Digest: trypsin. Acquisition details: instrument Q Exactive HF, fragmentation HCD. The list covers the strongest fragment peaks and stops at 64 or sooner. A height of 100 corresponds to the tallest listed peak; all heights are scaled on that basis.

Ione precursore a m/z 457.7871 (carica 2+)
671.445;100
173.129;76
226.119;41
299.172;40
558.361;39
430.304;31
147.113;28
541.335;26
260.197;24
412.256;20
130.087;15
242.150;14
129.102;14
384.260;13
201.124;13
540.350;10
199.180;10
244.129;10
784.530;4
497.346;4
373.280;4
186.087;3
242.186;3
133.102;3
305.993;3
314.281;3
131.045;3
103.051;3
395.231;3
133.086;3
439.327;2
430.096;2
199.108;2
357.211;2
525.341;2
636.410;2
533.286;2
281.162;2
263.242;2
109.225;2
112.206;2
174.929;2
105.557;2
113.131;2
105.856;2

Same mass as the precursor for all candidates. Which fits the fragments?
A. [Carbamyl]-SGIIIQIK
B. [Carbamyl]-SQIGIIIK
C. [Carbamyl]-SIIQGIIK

The peptide is [Carbamyl]-SIIQGIIK (C). Matches among the b and y ions: 4 for A, 5 for B and 10 for C.

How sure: probable, 90%
Annotation: 671.45 (y6), 226.12 (b2-H2O), 299.17 (internal IQG), 558.36 (y5), 430.30 (y4), 147.11 (y1), 541.34 (y5-NH3), 260.20 (y2), 412.26 (internal IIQG), 130.09 (y1-NH3), 242.15 (internal IQ), 129.10 (y1-H2O), 244.13 (b2), 784.53 (y7), 373.28 (y3), 186.09 (internal QG), 242.19 (y2-H2O), 131.05 (b1), 103.05 (a1), 357.21 (b3)